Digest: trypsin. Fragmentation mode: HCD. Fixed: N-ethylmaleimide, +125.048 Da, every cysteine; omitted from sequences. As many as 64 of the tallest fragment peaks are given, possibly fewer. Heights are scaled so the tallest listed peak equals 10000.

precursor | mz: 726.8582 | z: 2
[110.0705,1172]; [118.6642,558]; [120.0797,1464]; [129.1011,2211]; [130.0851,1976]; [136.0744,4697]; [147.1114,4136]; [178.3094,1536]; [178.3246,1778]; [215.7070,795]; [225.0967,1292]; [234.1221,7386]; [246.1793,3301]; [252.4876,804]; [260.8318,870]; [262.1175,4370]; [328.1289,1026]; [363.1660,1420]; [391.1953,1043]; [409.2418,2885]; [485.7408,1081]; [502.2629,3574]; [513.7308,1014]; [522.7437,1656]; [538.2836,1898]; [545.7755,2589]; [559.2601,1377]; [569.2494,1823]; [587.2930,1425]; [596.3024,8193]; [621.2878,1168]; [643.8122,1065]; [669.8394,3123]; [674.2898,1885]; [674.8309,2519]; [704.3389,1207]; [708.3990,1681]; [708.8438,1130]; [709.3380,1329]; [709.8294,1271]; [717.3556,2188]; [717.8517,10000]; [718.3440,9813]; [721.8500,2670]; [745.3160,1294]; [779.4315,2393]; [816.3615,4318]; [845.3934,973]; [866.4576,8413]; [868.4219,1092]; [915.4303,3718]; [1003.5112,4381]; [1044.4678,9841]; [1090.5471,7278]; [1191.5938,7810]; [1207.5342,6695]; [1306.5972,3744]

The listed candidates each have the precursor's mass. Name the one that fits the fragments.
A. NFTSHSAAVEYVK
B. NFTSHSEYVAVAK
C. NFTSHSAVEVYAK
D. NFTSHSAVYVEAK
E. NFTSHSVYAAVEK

Select A (NFTSHSAAVEYVK).

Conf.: 0.99
Assignments: 717.85 precursor-H2O++ | 1044.47 b10 | 718.34 precursor-NH3++ | 866.46 y8 | 596.30 y11++ | 1191.59 y11 | 234.12 a2 | 1090.55 y10 | 1207.53 b11 | 136.07 imm(Y) | 1003.51 y9 | 262.12 b2 | 816.36 b8 | 147.11 y1 | 1306.60 b12 | 915.43 b9 | 502.26 y9++ | 246.18 y2 | 669.84 y12++ | 409.24 y3 | 545.78 y10++ | 779.43 y7 | 129.10 y1-H2O | 130.09 y1-NH3 | 538.28 y4 | 674.29 b6 | 569.25 b5-H2O | 708.40 y6 | 522.74 b10++ | 120.08 imm(F) | 587.29 y11-H2O++ | 363.17 b3 | 745.32 b7 | 225.10 int SH | 110.07 imm(H) | 513.73 b10-H2O++